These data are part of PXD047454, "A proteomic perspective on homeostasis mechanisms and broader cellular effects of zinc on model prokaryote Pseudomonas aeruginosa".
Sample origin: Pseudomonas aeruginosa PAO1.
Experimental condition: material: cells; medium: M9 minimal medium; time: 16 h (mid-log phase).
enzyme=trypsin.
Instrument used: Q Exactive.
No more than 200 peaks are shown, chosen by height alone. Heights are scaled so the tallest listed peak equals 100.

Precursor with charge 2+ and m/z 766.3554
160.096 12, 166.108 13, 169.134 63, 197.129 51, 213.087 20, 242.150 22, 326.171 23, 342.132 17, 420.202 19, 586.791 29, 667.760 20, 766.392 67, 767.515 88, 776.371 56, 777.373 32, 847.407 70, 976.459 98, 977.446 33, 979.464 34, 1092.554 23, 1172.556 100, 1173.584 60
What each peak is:
420.202  y3 +MNR
776.371  y7
847.407  y8 +A
976.459  y9 +E
586.791  y11²⁺ +PV
213.087  b2-H2O
342.132  b3-H2O
979.464  b10-H2O
169.134  int. PV-CO
197.129  int. PV
242.150  int. GAL
326.171  int. EPV
777.373  y7 iso1
Likeliest peptide: ETEPVEAGALDMNR
Confidence: 0.90
Chemical formula: C62H102N18O25S; Calculated monoisotopic mass: 1530.6984 Da; Mass error: -1.4 ppm; Intensity explained: 56%; Backbone bonds with an ion: 5 of 13; Measured neutral mass: 1530.696 Da; Stretches of unproven order: E1-E3, P4-V5, G8-D11, M12-R14